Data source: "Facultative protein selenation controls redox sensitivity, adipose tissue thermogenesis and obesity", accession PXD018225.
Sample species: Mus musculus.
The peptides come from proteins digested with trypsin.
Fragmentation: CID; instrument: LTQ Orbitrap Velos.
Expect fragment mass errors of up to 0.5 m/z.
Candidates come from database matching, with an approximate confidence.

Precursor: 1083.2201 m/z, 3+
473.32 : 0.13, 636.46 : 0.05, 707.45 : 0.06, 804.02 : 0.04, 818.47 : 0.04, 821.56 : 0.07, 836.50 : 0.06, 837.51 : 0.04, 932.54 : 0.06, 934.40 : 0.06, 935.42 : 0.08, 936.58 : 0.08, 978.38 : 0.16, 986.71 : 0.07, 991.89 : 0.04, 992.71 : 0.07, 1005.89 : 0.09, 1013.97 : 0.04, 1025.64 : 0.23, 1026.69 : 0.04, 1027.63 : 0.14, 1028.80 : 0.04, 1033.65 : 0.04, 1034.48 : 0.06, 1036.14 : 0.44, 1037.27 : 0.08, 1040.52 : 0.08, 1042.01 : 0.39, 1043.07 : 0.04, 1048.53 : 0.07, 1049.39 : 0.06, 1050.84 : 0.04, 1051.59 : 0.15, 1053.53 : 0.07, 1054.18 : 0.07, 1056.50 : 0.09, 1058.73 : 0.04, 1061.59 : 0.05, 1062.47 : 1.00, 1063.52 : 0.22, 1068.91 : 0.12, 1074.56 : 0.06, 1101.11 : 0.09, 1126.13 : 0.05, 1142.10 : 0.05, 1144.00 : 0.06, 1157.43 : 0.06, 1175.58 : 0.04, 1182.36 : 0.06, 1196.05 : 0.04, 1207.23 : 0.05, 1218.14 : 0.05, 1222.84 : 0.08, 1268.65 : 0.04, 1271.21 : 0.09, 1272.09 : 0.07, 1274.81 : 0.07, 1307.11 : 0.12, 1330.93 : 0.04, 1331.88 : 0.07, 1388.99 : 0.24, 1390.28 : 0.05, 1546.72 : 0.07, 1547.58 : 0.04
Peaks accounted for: 473.32: y2, 636.46: y3, 707.45: y4, 818.47: y5-H2O, 836.50: y5, 934.40: b7, 935.42: y6, 1033.65: b8, 1048.53: y7, 1049.39: y7 13C, 1175.58: b10, 1271.21: b23++, 1307.11: b24++
Putative peptide: [+229.1629]-DGGQYALVAAC[+125.0477]AAGGQGHAM[+15.9949]IVEAYPK[+229.1629]
Reliability: 0.99
Theoretical neutral mass: 3246.6208 Da
Precursor error: +5.5 ppm
Backbone bonds with an ion: 9 of 26
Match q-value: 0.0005
Taxon: Mus musculus
Observed mass: 3246.638 Da
Order not shown by the fragments: D1-L7, C11-M20, P26-K27